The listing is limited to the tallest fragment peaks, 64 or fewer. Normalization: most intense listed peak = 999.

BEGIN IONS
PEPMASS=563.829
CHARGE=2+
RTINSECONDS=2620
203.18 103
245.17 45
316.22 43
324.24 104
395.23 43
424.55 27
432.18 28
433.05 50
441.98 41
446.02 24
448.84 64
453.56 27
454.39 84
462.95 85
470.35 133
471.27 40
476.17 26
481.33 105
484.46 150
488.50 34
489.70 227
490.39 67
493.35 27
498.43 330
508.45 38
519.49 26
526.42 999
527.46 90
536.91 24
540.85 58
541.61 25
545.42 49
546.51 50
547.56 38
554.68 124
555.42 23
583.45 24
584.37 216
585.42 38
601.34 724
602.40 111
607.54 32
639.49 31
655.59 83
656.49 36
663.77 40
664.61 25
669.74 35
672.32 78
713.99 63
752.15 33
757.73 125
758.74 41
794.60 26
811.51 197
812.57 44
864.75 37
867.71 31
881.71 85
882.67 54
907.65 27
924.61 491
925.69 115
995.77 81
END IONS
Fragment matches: 203.18 [y2], 316.22 [y3], 462.95 [b8(2+)], 470.35 [b4-H2O], 498.43 [y9(2+) or b9(2+)], 508.45 [y5-H2O], 526.42 [y5], 527.46 [y5 isotope], 554.68 [precursor-H2O(2+)], 583.45 [b5-H2O], 584.37 [b5-NH3], 585.42 [b5-NH3 isotope], 601.34 [b5], 602.40 [b5 isotope], 639.49 [y6], 811.51 [b7], 812.57 [b7 isotope], 867.71 [y8], 907.65 [b8-NH3], 924.61 [b8], 925.69 [b8 isotope], 995.77 [y9]
Possible peptides:
1. MKNNLPIIAL | 0.90
Mods: none
Chemical formula: C51H91N13O13S
Monoisotopic mass: 1125.6580 Da
Matched intensity: 64%
Bonds covered: 6 of 9
Measured neutral mass: 1125.643 Da
Peptide ends: one end was not made by the enzyme
Order not shown by the fragments: P6-I7, A9-L10

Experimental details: Origin (species): Bacillus subtilis subsp. subtilis str. 168. The protease used was trypsin. Ion dissociation was performed by CID. Fragment masses are of low resolution, good to about 0.5 m/z.